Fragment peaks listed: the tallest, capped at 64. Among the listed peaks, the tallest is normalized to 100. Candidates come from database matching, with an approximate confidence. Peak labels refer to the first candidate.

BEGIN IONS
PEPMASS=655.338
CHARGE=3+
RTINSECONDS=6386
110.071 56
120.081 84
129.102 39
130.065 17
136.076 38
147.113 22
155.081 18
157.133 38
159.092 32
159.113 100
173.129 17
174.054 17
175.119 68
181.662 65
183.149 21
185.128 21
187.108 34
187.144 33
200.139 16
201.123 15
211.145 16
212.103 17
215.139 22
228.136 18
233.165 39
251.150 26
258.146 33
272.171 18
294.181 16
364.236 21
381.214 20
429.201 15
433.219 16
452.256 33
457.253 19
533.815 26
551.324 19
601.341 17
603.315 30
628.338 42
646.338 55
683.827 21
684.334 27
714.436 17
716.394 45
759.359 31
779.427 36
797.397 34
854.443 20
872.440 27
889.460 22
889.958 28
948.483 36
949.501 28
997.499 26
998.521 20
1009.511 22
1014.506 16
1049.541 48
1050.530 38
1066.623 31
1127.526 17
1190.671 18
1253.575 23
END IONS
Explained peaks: a2 at 159.113 | y1 at 175.119 | H immonium at 110.071 | b2 at 187.108 | y13^2+ at 797.397 | b3 at 258.146 | y6 at 759.359 | y15^2+ iso1 at 889.958 | y11^2+ iso1 at 684.334 | y7 at 872.440 | y10 at 1253.575 | y15^2+ at 889.460 | y8 at 1009.511 | y11^2+ at 683.827 | y7-H2O at 854.443
Suggested sequence: SVALNLLDEHLSHC[Carbamidomethyl]VTR
Conf.: confident
Modifications: carbamidomethylation on C14 | Molecular formula: C83H138N26O27S | Theoretical neutral mass: 1962.9945 Da | Explained intensity: 29% | Cleavages seen: 9 of 16 | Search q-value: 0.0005 | Protein match: Copper-sensing transcriptional repressor RicR (ricR, O07434) | Protein positions: 54-70 | Protein's organism: Mycobacterium tuberculosis | Measured neutral mass: 1962.992 Da | Stretches of unproven order: S1-V2, N5-L6, D8-E9, S12-T16

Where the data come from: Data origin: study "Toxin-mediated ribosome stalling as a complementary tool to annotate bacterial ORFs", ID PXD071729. The sample analysed here came from Mycobacterium tuberculosis H37Rv. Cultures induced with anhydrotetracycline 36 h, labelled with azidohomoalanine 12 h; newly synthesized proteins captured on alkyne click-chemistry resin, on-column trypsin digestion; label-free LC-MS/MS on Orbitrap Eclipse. The enzyme used for digestion was trypsin. Analysis was carried out on Orbitrap Eclipse.